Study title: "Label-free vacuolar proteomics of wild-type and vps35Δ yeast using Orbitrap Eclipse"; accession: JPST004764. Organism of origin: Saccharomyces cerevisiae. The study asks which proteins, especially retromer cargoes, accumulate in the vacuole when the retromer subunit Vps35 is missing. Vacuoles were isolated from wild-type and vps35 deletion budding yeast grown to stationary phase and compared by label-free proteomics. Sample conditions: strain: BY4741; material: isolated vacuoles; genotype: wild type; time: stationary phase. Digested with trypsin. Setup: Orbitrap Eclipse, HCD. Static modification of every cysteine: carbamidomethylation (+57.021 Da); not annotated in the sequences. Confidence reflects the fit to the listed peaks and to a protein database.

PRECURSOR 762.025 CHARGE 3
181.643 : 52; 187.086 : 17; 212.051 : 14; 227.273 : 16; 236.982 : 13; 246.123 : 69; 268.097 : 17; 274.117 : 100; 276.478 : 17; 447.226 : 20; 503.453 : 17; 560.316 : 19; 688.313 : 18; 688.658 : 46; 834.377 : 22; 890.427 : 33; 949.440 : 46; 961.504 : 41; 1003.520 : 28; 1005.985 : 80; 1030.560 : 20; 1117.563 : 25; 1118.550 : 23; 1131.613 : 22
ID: SWIDVENWHNLGGSEIGTNR 90%
Mods: none
Elemental formula: C99H146N30O33
Matched intensity: 54%
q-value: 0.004
Source protein: ATP-dependent 6-phosphofructokinase subunit alpha (PFK1, P16861)
Observed mass: 2283.053 Da
Peptide ends: one end was not made by the enzyme
Assigned peaks: a2 at 246.123, b2 at 274.117, y4 at 447.226, y5 at 560.316, y9 at 890.427, y17^2 at 949.440, y10 at 1003.520, y18^2 at 1005.985, y11 at 1117.563